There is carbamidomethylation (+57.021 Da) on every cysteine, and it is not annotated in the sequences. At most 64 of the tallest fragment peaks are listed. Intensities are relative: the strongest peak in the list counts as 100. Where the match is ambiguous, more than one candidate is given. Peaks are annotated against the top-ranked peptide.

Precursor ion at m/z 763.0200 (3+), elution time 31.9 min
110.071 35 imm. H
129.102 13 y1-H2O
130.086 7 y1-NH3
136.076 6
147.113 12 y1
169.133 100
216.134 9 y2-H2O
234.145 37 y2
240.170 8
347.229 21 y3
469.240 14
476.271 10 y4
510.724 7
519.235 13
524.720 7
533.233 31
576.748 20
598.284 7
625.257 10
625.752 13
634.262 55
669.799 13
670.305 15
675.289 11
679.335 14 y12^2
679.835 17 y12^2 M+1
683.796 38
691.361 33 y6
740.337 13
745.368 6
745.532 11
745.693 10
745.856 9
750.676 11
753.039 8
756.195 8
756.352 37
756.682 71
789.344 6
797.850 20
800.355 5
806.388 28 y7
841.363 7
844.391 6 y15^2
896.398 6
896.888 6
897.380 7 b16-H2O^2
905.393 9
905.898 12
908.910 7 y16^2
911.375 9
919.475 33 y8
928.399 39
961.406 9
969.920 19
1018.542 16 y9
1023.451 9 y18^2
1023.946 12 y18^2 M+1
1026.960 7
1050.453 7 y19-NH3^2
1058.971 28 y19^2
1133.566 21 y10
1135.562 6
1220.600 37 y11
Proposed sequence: (ac)-KANDESNEHSDVIDSQELSK
How sure: probable
Lower-ranked matches: nothing close
Modifications: acetylation on the N-terminus
Calculated monoisotopic mass: 2286.0248 Da
Error: +5.9 ppm
Matched intensity: 37%
Backbone bonds with an ion: 15 of 19
Source protein: Osteopontin (SPP1, P10451)
Organism: Homo sapiens

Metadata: The sample is from Homo sapiens. Digestion enzyme: trypsin. Fragmentation type: HCD.